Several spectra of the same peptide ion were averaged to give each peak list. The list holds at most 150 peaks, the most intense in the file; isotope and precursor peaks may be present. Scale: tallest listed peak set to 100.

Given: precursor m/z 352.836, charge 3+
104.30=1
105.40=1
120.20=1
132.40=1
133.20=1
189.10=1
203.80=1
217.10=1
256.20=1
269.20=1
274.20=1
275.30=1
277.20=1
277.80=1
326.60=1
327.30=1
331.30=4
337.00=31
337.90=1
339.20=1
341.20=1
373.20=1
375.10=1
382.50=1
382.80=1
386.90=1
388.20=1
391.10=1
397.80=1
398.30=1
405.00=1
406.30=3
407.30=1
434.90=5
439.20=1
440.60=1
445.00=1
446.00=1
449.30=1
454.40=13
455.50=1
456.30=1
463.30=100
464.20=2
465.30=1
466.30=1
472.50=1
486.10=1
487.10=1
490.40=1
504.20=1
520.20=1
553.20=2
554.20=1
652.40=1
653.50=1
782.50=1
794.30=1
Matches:
  MGSEVFHHL: near certain, 99%
Calculated mass: 1055.4859 Da; Share of listed intensity explained: 68%; Cleavages seen: 3 of 8; Protein: Enolase (eno, P0A6P9); Protein positions: 185-193; Species: Escherichia coli; Order taken from the database: M1-G2, S3-V5, H7-L9
Ions assigned: 406.30 y3, 407.30 y3 M+1, 434.90 y7²⁺, 454.40 b8-H2O²⁺ or y8-H2O²⁺, 463.30 y8²⁺ or b8²⁺, 553.20 y4, 554.20 y4 M+1

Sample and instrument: The sample analysed here came from Escherichia coli. Method used for fragmentation: CID. Expect fragment mass errors of up to 0.5 m/z.